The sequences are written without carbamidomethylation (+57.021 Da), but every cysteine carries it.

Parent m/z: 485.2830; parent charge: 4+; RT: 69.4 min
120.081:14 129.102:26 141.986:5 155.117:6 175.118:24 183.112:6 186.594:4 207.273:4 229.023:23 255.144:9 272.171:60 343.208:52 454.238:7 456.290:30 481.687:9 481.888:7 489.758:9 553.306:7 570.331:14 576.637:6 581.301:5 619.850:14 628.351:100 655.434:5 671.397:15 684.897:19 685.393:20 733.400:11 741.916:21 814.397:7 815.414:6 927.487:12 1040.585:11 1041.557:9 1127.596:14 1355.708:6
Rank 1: KSLLTQLRAEDLNIAPR - 0.99
Precursor error: -1.5 ppm; Intensity explained: 64%; Bond coverage: 7 of 16; Protein match: 2-aminoethanethiol dioxygenase (ADO, Q96SZ5); Residues: 55-71
Explained peaks: 175.12 -> y1 | 255.14 -> y2-NH3 | 272.17 -> y2 | 343.21 -> y3 | 456.29 -> y4 | 553.31 -> y5-NH3 | 570.33 -> y5 | 628.35 -> b11²⁺ | 684.90 -> b12²⁺ | 685.39 -> b12²⁺+i | 733.40 -> b13-NH3²⁺ | 741.92 -> b13²⁺ | 927.49 -> y8

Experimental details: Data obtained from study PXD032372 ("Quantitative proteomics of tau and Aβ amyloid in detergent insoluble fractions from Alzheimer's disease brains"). The sample is from Homo sapiens. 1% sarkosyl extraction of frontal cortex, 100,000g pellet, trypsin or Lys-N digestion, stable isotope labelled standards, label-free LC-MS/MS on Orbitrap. Protease used: Lys-N. Acquired on Orbitrap Eclipse with HCD.